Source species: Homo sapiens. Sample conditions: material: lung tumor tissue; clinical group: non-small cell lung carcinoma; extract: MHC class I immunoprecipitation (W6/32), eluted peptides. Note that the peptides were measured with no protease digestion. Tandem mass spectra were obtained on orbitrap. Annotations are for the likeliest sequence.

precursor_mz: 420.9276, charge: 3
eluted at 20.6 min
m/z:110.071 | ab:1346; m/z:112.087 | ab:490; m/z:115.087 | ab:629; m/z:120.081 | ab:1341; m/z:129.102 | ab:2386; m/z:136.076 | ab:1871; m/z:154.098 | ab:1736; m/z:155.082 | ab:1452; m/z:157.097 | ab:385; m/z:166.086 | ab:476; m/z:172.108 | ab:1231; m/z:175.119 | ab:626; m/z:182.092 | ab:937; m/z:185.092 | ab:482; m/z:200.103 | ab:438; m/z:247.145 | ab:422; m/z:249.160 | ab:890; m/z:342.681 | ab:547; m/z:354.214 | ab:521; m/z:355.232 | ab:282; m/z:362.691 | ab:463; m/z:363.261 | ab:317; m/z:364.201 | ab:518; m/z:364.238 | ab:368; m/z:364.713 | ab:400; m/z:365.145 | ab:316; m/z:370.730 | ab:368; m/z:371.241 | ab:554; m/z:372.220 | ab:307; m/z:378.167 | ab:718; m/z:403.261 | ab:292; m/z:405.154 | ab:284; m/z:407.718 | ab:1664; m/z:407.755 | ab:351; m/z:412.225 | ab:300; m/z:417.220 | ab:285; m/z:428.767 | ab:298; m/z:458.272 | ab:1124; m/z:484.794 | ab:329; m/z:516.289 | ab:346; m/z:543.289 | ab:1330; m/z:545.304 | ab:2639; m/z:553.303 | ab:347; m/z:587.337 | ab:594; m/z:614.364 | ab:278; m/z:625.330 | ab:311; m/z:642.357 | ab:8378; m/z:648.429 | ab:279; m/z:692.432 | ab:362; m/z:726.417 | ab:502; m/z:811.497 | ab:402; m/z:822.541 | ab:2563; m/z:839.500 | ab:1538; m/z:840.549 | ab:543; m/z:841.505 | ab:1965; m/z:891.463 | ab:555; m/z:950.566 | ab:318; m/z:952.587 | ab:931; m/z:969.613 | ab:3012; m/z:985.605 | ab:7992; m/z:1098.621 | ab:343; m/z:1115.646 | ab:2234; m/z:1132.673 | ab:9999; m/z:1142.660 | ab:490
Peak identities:
110.071	imm. H
112.087	imm. R-17
120.081	imm. F
136.076	imm. Y
166.086	y1
372.220	y5^2
428.767	y6^2
587.337	y4
726.417	y5-17
839.500	y6-17
952.587	y7-17
969.613	y7
1115.646	y8-17
1132.673	y8
Top hit: KYLIRKHRF
Posterior probability: 0.99
Not ruled out: none found
PTMs: none
Molecular formula: C60H97N19O11
Error: -0.4 ppm
Cleavages seen: 6 of 8
Protein match: Muskelin (MKLN1, Q9UL63)
Protein's organism: Homo sapiens